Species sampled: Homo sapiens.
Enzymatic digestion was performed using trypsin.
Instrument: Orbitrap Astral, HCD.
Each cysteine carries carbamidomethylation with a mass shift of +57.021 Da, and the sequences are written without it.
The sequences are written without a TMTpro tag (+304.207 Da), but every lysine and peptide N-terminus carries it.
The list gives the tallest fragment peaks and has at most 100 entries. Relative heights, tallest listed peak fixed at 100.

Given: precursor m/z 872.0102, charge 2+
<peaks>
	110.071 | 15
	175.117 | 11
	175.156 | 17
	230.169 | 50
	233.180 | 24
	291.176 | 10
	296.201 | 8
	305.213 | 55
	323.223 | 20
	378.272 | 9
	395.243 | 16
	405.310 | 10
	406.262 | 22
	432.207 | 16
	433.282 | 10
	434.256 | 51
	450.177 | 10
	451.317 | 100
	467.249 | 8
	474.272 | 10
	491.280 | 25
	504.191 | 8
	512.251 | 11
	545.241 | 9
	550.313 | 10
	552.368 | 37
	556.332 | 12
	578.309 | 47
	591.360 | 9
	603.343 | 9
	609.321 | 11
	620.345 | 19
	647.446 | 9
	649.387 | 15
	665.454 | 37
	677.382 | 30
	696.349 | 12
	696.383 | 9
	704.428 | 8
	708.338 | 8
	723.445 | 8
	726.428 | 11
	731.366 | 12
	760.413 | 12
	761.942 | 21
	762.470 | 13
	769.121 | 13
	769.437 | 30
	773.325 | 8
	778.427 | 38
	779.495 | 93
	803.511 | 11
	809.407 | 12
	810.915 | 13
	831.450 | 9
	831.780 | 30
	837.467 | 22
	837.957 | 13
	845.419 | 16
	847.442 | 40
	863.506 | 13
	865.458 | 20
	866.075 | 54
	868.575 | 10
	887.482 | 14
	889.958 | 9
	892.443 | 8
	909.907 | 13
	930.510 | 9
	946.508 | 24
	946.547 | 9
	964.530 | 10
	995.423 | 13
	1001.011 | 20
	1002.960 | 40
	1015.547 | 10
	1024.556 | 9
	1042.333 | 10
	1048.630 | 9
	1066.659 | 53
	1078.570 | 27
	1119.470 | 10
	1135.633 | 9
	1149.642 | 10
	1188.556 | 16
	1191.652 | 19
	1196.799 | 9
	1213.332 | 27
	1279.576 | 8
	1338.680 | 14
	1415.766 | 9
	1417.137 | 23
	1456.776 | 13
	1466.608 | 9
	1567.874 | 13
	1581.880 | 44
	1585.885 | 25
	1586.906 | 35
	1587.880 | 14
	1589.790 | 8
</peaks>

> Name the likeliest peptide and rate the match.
{"EGSVTSVNLTK": "99%"}

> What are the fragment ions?
y1 (451.317) | y2 (552.368) | y3 (665.454) | y4 (779.495) | y7 (1066.659) | b1 (434.256) | b2 (491.280) | b3 (578.309) | b4 (677.382) | b5 (778.427) | b6 (865.458) | b7 (964.530) | b8 (1078.570) | b9 (1191.652) | y3-H2O (647.446) | y4-NH3 (762.470) | y7-H2O (1048.630) | b5-H2O (760.413) | b6-H2O (847.442) | b7-H2O (946.508) | a1 (406.262) | a3 (550.313) | a4 (649.387) | a6 (837.467) | precursor-NH3²⁺ (863.506) | whole tag (305.213)

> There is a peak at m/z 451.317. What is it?
m/z 451.317 is labelled y1, which refers to the last residue (K), charge 1+.

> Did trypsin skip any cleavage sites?
None were missed.

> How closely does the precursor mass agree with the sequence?
Calc. m/z 872.0108, error -0.7 ppm.

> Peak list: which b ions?
b1, b2, b3, b4, b5, b6, b7, b8 and b9.